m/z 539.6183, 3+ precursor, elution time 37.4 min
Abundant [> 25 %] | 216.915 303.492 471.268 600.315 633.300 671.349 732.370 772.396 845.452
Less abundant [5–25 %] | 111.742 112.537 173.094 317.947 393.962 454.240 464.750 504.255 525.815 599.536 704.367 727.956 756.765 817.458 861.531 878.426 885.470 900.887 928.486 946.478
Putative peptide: RFAEEVITAEPAQR, 99%
Mods: none; Molecular formula: C70H113N21O23; Theoretical neutral mass: 1615.8318 Da; Mass error: +0.8 ppm; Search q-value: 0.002; Termini: one end was not made by the enzyme; Residues the ladder does not order: R1-E4, P11-R14
Labelled peaks: [(173.094, "internal-TA"), (454.240, "y4-NH3"), (464.750, "b8-H2O++"), (471.268, "y4"), (504.255, "b4"), (600.315, "y5"), (633.300, "b5"), (671.349, "y6"), (732.370, "b6"), (772.396, "y7"), (817.458, "a7"), (845.452, "b7"), (885.470, "y8"), (928.486, "b8-H2O")]

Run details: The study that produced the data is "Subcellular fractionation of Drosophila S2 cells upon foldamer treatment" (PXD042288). Source species: Drosophila melanogaster. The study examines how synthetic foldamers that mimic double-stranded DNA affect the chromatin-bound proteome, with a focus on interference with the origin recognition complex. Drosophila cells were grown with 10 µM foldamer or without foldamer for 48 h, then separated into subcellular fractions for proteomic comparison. Experimental condition: material: cultured cells; medium: Schneider's Drosophila medium; time: 48 h. Proteolysis was carried out with trypsin. Fragment spectra were generated by HCD and measured on Q Exactive HF.